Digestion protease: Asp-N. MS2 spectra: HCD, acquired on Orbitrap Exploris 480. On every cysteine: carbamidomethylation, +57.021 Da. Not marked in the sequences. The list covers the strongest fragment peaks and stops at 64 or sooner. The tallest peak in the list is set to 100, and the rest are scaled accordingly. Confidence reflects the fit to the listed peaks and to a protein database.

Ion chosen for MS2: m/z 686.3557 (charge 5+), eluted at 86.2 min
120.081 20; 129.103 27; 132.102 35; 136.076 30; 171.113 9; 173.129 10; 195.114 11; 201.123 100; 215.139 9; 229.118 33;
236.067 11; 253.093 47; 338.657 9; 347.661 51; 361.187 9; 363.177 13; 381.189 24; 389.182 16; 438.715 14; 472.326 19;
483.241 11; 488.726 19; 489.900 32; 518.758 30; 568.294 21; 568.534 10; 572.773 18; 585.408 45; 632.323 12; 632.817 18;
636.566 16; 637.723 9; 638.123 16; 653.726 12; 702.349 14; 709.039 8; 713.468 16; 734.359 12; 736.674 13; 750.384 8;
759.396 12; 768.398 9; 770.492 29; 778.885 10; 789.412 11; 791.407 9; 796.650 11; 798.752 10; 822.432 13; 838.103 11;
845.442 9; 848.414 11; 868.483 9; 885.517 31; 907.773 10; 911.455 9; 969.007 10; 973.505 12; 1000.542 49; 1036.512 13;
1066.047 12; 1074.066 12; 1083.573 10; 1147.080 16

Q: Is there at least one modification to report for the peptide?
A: Yes. Reportable: deamidation on N6.

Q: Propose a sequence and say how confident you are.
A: DHKPTN(deam)TVAAVEVENNKHVETLDDGQLRALL
Match confidence: good, 90%
Alternative assignments: none

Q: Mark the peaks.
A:
  201.123 internal TV
  347.661 b6(2+)
  1000.542 y9
  253.093 b2
  585.408 y5
  132.102 y1
  229.118 internal VE
  885.517 y8
  518.758 b10(2+)
  770.492 y7
  381.189 b3
  568.294 b11(2+)
  472.326 y4
  632.817 b12(2+)
  389.182 b7-H2O(2+)
  1147.080 y20(2+)
  713.468 y6
  438.715 b8-H2O(2+)
  1036.512 b10
  363.177 b3-H2O
  1074.066 y19-NH3(2+)
  848.414 b23(3+)
  483.241 b9(2+)
  173.129 internal TV-CO
  868.483 y8-NH3
  845.442 y23(3+)
  338.657 b6-H2O(2+)
  171.113 internal VA
  215.139 internal TL

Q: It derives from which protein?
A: Uncharacterized protein LOC113496765 (LOC113496765, A0A7E5VU75), residues 41 to 71 (not unique: other genes encoding it, 1).